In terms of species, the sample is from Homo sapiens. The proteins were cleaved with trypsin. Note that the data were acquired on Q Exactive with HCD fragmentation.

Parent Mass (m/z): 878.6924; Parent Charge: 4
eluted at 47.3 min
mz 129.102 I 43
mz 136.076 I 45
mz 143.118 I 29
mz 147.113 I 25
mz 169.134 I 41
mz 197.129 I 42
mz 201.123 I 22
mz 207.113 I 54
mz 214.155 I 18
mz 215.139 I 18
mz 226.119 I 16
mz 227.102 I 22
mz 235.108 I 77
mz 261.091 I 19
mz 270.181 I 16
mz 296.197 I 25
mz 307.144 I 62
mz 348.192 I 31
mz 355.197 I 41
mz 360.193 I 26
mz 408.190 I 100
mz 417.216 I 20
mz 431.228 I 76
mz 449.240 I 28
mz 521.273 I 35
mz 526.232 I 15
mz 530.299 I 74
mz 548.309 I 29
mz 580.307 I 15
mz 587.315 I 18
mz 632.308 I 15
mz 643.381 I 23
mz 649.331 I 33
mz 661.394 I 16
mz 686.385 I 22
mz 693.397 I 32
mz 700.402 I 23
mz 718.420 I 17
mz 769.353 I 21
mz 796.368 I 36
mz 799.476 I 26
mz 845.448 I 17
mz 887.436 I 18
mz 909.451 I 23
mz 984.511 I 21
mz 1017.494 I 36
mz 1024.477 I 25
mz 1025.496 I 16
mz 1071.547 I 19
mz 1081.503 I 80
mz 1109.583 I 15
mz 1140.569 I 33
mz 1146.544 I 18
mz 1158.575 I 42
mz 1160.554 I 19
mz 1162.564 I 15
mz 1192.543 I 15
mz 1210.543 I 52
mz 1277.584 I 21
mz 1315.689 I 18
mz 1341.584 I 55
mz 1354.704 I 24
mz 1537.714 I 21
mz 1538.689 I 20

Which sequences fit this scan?
AYLTVLGVPEKPQISGFSSPVMEGDLM[+15.9949]QLTC[+57.0215]K - confident

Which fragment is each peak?
129.102 y1-H2O | 136.076 Imm-Y | 147.113 y1 | 169.134 int(VP-CO) | 197.129 int(VP) | 201.123 int(TV) | 207.113 a2 | 215.139 int(LT) | 226.119 int(PQ) | 227.102 int(PE) | 235.108 b2 | 261.091 int(ME) | 270.181 int(VLG) | 307.144 y2 | 348.192 b3 | 355.197 int(PEK) | 408.190 y3 | 431.228 b4-H2O | 449.240 b4 | 521.273 y4 | 530.299 b5-H2O | 548.309 b5 | 580.307 int(PEKPQ) | 632.308 y5-NH3 | 643.381 b6-H2O | 649.331 y5 | 661.394 b6 | 693.397 int(PEKPQI) | 700.402 b7-H2O | 718.420 b7 | 769.353 y13++ | 796.368 y6 | 799.476 b8-H2O | 909.451 y7 | 1024.477 y8 | 1081.503 y9 | 1146.544 y10-CH4SO | 1192.543 y10-H2O | 1210.543 y10 | 1277.584 y11-CH4SO | 1341.584 y11 | 1537.714 y13

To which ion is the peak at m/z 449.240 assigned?
The ion observed at m/z 449.240 is b4. It represents the first 4 residues (AYLT), charge 1+.

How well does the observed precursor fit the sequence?
Taking 878.6935 as the calculated m/z, the error equals -1.2 ppm.

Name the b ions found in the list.
b2, b3, b4, b5, b6 and b7.